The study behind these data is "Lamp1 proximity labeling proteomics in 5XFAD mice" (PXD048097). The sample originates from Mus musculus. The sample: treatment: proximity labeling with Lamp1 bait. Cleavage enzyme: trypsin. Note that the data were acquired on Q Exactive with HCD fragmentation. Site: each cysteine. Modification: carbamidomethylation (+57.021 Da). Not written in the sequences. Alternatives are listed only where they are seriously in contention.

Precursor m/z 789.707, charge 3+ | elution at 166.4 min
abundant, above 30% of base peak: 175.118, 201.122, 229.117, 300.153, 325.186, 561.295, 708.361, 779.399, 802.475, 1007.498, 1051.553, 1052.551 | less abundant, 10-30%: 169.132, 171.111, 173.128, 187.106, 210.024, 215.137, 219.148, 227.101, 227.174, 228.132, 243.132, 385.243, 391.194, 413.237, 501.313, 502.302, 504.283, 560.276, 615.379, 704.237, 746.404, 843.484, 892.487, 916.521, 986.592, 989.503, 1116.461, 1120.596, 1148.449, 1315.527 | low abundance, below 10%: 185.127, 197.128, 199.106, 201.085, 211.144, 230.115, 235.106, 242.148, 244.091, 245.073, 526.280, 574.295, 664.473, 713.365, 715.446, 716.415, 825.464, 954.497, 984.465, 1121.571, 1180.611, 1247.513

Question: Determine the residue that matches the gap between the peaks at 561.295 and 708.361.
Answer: The gap comes to 147.066. The residue that fits is phenylalanine (F), residue mass 147.068.

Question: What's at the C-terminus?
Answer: Arginine (R)

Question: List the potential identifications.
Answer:
- LDAITDEENDMLDLAFGLTDR: secure

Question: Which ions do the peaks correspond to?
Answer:
m/z 175.12: y1
m/z 391.19: y3
m/z 561.30: y5
m/z 708.36: y6
m/z 779.40: y7
m/z 892.49: y8
m/z 1120.60: y10
m/z 229.12: b2
m/z 300.15: b3
m/z 413.24: b4
m/z 1116.46: b10
m/z 1247.51: b11
m/z 989.50: y9-18
m/z 201.12: a2
m/z 385.24: a4
m/z 171.11: int GL
m/z 185.13: int AI
m/z 197.13: int IT-18
m/z 215.14: int IT
m/z 244.09: int EN
m/z 245.07: int DE